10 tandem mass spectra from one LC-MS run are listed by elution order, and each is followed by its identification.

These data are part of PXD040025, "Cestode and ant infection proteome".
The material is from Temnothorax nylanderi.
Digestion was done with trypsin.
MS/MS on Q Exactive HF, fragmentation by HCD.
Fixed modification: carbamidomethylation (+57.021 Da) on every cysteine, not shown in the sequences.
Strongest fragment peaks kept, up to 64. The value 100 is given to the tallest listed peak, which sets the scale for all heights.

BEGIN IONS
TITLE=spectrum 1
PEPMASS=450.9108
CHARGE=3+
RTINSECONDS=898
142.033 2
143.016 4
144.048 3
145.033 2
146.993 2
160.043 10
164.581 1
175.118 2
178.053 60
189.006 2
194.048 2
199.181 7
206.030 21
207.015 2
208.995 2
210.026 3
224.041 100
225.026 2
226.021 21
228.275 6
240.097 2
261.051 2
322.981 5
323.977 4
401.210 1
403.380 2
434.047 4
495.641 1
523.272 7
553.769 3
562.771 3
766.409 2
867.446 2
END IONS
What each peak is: [(175.12, "y1 +R"), (523.27, "y4 +PHN"), (766.41, "y6 +DK"), (867.45, "y7 +T"), (562.77, "y9^2 +EQ"), (553.77, "y9-18^2"), (199.18, "a2")]
Best candidate: IIEQTDKPHNR
Estimated confidence: highly likely, 90%
Molecular formula: C57H95N19O19
Bonds covered: 5 of 10
Observed mass: 1349.711 Da

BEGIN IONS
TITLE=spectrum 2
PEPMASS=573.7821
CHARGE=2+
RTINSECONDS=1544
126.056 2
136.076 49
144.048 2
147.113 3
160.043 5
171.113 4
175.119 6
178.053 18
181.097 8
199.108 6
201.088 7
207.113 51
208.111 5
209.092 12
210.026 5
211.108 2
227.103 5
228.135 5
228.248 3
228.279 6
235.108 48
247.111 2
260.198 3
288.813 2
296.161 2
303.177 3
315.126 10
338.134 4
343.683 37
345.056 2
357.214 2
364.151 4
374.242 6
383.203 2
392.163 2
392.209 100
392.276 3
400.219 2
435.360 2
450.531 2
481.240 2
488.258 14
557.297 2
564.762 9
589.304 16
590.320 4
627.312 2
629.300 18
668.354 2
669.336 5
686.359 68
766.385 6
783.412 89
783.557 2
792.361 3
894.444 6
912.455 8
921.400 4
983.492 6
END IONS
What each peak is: [(175.12, "y1 +R"), (303.18, "y2 +Q"), (488.26, "y4 +GQ"), (589.30, "y5 +T"), (686.36, "y6 +P"), (343.68, "y6^2"), (783.41, "y7 +P"), (392.21, "y7^2"), (912.46, "y8 +E"), (983.49, "y9 +A"), (235.11, "b2 +YA"), (364.15, "b3 +E"), (668.35, "y6-18"), (669.34, "y6-17"), (766.39, "y7-17"), (383.20, "y7-18^2"), (894.44, "y8-18"), (207.11, "a2"), (171.11, "int. PT-28"), (181.10, "int. PT-18"), (199.11, "int. PT"), (201.09, "int. AE"), (209.09, "int. EP-18"), (227.10, "int. EP"), (296.16, "int. PPT"), (481.24, "int. PPTGQ"), (136.08, "imm(Y)")]
Best candidate: YAEPPTGQQR
Estimated confidence: almost certain, 99%
Molecular formula: C49H75N15O17
Bonds covered: 8 of 9
Observed mass: 1145.550 Da

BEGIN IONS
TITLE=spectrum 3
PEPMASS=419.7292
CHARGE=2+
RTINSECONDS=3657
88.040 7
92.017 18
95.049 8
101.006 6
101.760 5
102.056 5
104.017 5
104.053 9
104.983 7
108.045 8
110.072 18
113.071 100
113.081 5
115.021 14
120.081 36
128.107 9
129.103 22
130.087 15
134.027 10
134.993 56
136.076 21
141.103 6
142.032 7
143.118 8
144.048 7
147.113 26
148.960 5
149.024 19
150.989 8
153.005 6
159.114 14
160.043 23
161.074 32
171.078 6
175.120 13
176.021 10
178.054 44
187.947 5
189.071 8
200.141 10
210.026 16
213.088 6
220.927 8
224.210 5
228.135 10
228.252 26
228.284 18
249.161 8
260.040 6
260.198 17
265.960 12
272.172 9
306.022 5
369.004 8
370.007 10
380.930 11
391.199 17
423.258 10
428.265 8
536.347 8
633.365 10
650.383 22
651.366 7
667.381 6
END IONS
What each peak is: [(147.11, "y1 +K"), (260.20, "y2 +L"), (423.26, "y3 +Y"), (536.35, "y4 +L"), (650.38, "y5 +N"), (189.07, "b2 +GM"), (129.10, "y1-18"), (130.09, "y1-17"), (633.37, "y5-17"), (161.07, "a2"), (104.05, "imm(M)"), (136.08, "imm(Y)")]
Best candidate: GMNLYLK
Estimated confidence: highly likely, 95%
Molecular formula: C38H63N9O10S
Bonds covered: 5 of 6
Observed mass: 837.444 Da

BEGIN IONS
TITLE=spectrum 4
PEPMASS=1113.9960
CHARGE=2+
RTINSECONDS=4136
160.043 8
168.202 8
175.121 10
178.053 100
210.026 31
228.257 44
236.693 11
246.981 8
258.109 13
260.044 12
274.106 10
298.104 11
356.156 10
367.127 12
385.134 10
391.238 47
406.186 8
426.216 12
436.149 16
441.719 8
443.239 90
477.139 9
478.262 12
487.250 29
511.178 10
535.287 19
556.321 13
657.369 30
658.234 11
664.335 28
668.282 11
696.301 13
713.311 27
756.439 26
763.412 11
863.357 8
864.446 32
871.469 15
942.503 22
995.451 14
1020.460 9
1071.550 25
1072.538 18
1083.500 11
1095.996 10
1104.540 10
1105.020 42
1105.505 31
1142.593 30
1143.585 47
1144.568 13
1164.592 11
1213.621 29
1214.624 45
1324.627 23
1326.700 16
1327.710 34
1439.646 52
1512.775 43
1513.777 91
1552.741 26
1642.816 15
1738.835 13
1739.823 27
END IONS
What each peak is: [(391.24, "y3 +PFK"), (478.26, "y4 +S"), (535.29, "y5 +G"), (664.34, "y6 +E"), (763.41, "y7 +V"), (864.45, "y8 +T"), (1164.59, "y11 +SNV"), (1324.63, "y12 +C"), (1439.65, "y13 +D"), (1552.74, "y14 +I"), (258.11, "b2 +QE"), (298.10, "b3-17"), (385.13, "b4-17"), (658.23, "b7-17"), (274.11, "int. EGS"), (477.14, "int. DCSN")]
Best candidate: QEGSSGEIDCSNVTVEGSPFK
Estimated confidence: almost certain, 99%
Molecular formula: C91H143N25O38S
Bonds covered: 11 of 20
Observed mass: 2225.977 Da

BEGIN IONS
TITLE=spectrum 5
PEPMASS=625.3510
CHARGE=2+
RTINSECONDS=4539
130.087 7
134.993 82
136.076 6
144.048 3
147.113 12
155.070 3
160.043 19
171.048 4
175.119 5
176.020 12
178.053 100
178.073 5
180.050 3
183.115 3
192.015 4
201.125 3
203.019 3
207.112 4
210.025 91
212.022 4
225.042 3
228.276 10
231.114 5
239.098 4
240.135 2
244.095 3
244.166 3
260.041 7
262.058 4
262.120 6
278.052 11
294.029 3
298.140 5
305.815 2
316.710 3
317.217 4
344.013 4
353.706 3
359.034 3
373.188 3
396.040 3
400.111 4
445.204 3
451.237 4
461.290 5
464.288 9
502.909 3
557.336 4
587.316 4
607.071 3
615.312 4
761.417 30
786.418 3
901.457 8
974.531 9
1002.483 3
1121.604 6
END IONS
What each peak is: [(147.11, "y1 +K"), (317.22, "y3 +GL"), (464.29, "y4 +F"), (761.42, "y7 +PAE"), (974.53, "y9 +NV"), (1121.60, "y10 +F"), (786.42, "b7"), (130.09, "y1-17"), (373.19, "b3-17")]
Best candidate: KFNVPAEFGLK
Estimated confidence: highly likely, 90%
Molecular formula: C60H92N14O15
Bonds covered: 6 of 10
Observed mass: 1248.687 Da

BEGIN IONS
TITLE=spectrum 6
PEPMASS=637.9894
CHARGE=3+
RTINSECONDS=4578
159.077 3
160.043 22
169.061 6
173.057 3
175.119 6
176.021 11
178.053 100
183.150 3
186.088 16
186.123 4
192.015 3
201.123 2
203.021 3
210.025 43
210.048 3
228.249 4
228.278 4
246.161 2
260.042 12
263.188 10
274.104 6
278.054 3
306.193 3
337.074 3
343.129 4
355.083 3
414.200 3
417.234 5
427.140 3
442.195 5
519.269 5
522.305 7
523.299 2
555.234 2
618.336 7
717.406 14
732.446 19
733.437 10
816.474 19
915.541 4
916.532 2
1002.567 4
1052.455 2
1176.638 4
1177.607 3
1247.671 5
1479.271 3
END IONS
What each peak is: [(175.12, "y1 +R"), (522.31, "y4 +SFL"), (732.45, "y6 +PI"), (523.30, "y9^2 +GQQ"), (1176.64, "y10 +M"), (1247.67, "y11 +A"), (186.09, "b2 +AN"), (1052.46, "b11"), (169.06, "b2-17")]
Best candidate: ANVGDAHAMGQQPISFLR
Estimated confidence: highly likely, 90%
Molecular formula: C82H130N26O25S
Bonds covered: 8 of 17
Observed mass: 1910.946 Da
Likely also present: TGDSVVVVTGWR (2+, m/z 638.34): b2 159.08, b3 274.10, y4 519.27, y5 618.34, y6 717.41, y7 816.47, y8 915.54

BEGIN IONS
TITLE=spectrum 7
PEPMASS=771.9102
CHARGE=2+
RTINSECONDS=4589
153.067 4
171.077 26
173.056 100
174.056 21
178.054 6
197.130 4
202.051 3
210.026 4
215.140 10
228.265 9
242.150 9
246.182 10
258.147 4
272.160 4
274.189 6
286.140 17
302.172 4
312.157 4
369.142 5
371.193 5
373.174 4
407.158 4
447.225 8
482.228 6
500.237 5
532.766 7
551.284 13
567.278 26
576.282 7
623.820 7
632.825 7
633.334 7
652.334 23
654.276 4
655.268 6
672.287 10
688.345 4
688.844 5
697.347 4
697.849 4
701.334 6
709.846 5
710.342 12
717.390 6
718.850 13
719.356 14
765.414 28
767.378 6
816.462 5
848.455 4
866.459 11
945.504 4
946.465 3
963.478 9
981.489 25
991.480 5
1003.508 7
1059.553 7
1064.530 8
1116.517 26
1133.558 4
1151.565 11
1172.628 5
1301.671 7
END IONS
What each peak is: [(274.19, "y2 +VR"), (717.39, "y6"), (816.46, "y7 +V"), (945.50, "y8 +E"), (1059.55, "y9 +N"), (1172.63, "y10 +L"), (1301.67, "y11 +E"), (242.15, "b2 +LQ"), (371.19, "b3 +E"), (710.34, "b6-17")]
Best candidate: LQELNEVITNDVR
Estimated confidence: highly likely, 90%
Molecular formula: C65H111N19O24
Bonds covered: 7 of 12
Observed mass: 1541.806 Da

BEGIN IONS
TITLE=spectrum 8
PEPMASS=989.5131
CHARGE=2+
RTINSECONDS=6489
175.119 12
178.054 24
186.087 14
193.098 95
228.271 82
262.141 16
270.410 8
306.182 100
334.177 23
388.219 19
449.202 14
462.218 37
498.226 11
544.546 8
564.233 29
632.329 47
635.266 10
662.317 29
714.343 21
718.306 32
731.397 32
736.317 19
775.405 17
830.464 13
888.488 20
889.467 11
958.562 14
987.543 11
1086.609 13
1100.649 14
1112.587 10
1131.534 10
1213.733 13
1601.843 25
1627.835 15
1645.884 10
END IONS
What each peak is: [(662.32, "y7"), (775.41, "y8 +L"), (888.49, "y9 +L"), (987.54, "y10 +V"), (1100.65, "y11 +L"), (1213.73, "y12 +I"), (1645.88, "y16"), (186.09, "b2 +GQ")]
Best candidate: GQFTDSEILVLLGENGTGK
Estimated confidence: highly likely, 90%
Molecular formula: C86H140N22O31
Bonds covered: 8 of 18
Observed mass: 1977.012 Da

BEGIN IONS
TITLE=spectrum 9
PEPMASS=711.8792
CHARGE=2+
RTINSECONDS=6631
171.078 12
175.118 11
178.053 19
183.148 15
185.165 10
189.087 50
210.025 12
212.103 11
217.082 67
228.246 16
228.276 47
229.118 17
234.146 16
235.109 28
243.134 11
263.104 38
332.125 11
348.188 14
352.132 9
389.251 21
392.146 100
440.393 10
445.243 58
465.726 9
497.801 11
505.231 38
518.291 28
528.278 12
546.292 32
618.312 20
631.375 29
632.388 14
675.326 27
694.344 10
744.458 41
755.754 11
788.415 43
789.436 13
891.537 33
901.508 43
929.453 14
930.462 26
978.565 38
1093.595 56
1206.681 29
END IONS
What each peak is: [(175.12, "y1 +R"), (389.25, "y3 +IT"), (518.29, "y4 +E"), (631.38, "y5 +I"), (744.46, "y6 +L"), (891.54, "y7 +F"), (978.57, "y8 +S"), (1093.60, "y9 +D"), (1206.68, "y10 +L"), (217.08, "b2 +SE"), (189.09, "a2")]
Best candidate: SELDSFLIEITR
Estimated confidence: almost certain, 99%
Molecular formula: C63H103N15O22
Bonds covered: 9 of 11
Observed mass: 1421.744 Da

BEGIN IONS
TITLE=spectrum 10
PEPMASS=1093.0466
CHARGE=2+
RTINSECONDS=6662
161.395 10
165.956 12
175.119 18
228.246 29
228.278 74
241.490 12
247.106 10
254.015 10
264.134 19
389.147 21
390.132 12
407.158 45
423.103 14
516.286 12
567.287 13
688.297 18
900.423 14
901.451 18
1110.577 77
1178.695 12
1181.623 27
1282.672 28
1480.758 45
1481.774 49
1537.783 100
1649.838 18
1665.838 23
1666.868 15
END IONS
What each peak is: [(175.12, "y1 +R"), (567.29, "y5"), (1110.58, "y9"), (1181.62, "y10 +A"), (1282.67, "y11 +T"), (1480.76, "y13 +PT"), (1537.78, "y14 +G"), (1665.84, "y15 +Q"), (407.16, "b3 +QYD"), (389.15, "b3-18"), (390.13, "b3-17"), (688.30, "b6-17"), (264.13, "a2"), (1481.77, "y13 M+1")]
Best candidate: QYDLQGPTTAPIWFSFASR
Estimated confidence: almost certain, 99%
Molecular formula: C102H145N25O29
Bonds covered: 9 of 18
Observed mass: 2184.079 Da